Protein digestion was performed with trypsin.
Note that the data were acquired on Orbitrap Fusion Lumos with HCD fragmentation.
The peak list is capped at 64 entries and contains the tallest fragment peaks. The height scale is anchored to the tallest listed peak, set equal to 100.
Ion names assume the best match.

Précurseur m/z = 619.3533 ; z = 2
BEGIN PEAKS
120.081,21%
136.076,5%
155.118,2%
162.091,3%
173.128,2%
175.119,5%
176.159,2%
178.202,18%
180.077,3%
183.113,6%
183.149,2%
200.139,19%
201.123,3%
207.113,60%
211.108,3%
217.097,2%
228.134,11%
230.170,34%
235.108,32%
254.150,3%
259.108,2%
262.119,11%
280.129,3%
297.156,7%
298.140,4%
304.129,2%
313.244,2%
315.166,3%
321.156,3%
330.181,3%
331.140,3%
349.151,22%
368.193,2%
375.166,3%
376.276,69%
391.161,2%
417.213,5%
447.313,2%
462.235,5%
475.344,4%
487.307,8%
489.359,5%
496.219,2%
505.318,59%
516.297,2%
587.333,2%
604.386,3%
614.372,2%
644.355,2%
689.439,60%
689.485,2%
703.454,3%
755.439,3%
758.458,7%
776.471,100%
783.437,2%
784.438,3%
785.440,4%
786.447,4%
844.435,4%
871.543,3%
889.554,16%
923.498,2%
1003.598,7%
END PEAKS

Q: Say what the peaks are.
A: 776.471 y5, 376.276 y1, 689.439 y4, 207.113 a2, 505.318 y2, 230.170 cleaved tag, 235.108 b2, 349.151 b3, 120.081 imm(F), 200.139 int. NL-CO, 889.554 y6, 262.119 int. FN, 228.134 int. NL, 487.307 y2-H2O, 1003.598 y7, 297.156 int. NLS-H2O, 758.458 y5-H2O, 183.113 int. LS-H2O, 462.235 b4, 315.166 int. NLS, 321.156 a3, 871.543 y6-H2O, 331.140 b3-H2O, 201.123 int. LS, 173.128 int. LS-CO, 217.097 b2-H2O

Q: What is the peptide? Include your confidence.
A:
1. SFNLSALEK[TMT6plex] (prob. 99%)

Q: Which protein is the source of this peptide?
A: Acylamino-acid-releasing enzyme (Apeh, Q8R146), residues 132 to 140.

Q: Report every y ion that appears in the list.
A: y1, y2, y4, y5, y6 and y7.

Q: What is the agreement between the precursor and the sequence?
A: Against the calculated m/z of 619.3531, the error is +0.3 ppm.